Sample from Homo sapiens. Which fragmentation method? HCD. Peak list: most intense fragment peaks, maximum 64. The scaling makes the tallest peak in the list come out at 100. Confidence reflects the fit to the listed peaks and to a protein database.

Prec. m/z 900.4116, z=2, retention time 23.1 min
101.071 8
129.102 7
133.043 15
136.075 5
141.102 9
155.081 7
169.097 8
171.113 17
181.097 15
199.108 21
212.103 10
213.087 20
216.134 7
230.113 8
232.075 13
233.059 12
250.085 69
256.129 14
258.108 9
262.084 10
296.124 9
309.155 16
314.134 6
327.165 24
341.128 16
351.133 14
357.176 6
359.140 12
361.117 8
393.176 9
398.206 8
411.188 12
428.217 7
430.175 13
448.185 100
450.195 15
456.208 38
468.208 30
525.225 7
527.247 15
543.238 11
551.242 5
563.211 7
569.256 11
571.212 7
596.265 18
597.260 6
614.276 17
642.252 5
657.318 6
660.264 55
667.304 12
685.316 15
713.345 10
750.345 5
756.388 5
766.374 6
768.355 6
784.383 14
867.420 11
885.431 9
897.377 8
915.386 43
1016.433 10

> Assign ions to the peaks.
250.085: y2 +C(cam)A, 351.133: y3 +T, 448.185: y4 +P, 563.211: y5 +D, 660.264: y6 +P, 915.386: y9 +PGT, 1016.433: y10 +T, 169.097: b2 +AP, 398.206: b4 +TQ, 527.247: b5 +E, 614.276: b6 +S, 685.316: b7 +A, 784.383: b8 +V, 885.431: b9 +T, 232.075: y2-H2O, 430.175: y4-H2O, 642.252: y6-H2O, 897.377: y9-H2O, 596.265: b6-H2O, 667.304: b7-H2O, 766.374: b8-H2O, 867.420: b9-H2O, 141.102: a2, 657.318: a7, 756.388: a8, 155.081: int PG, 171.113: int AV, 181.097: int PT-H2O, 199.108: int PT, 212.103: int TQ-H2O, 213.087: int PD, 230.113: int TQ, 256.129: int TPG, 258.108: int QE, 262.084: int TC(cam), 296.124: int TPD-H2O, 309.155: int PTQ-H2O, 314.134: int TPD, 327.165: int PTQ, 341.128: int PTC(cam)-H2O, 357.176: int TPGT, 359.140: int PTC(cam), 411.188: int TPDP, 456.208: int PTQE, 468.208: int PGTPD, 543.238: int PTQES, 101.071: immonium Q, 133.043: immonium C(cam)

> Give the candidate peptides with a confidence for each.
{"APTQESAVTPGTPDPTC(cam)A": 0.99}

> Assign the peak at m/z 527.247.
m/z 527.247, ion b5, the first 5 residues (APTQE), charge 1+.